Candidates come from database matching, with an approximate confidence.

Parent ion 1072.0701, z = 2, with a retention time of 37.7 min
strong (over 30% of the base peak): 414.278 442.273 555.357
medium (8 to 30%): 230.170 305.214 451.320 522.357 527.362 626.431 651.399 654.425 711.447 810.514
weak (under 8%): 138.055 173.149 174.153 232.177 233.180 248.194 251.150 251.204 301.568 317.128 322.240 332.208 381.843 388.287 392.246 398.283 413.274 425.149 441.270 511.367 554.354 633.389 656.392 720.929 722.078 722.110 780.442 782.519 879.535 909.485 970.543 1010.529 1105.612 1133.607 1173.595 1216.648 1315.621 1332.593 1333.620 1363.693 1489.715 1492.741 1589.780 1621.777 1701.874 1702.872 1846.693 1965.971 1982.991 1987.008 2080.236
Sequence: [TMTpro]-HLVGVC[Carbamidomethyl]YTEEEAK[TMTpro] (99%)
Elemental formula: C82[13C]14H153N19[15N]4O29S
Monoisotopic mass: 2142.1276 Da
Precursor error: -0.9 ppm
Cleavages seen: 12 of 12
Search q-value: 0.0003
Taxon: Rattus norvegicus
Stretches of unproven order: none
Peak annotations: 451.320 y1 | 522.357 y2 | 651.399 y3 | 780.442 y4 | 909.485 y5 | 1010.529 y6 | 1173.595 y7 | 1333.620 y8 | 1489.715 y10 | 1701.874 y12 | 442.273 b1 | 555.357 b2 | 654.425 b3 | 711.447 b4 | 810.514 b5 | 970.543 b6 | 1133.607 b7 | 1363.693 b9 | 1492.741 b10 | 1621.777 b11 | 633.389 y3-H2O | 1315.621 y8-H2O | 1216.648 b8-H2O | 414.278 a1 | 527.362 a2 | 626.431 a3 | 782.519 a5 | 1105.612 a7 | 317.128 internal GVC[Carbamidomethyl] | 425.149 internal C[Carbamidomethyl]YT | 305.214 whole tag

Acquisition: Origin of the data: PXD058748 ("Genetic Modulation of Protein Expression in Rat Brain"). Organism(s): Rattus norvegicus. The sample: material: whole brain. Protein digestion was performed with trypsin. Acquisition: HCD on Orbitrap Fusion.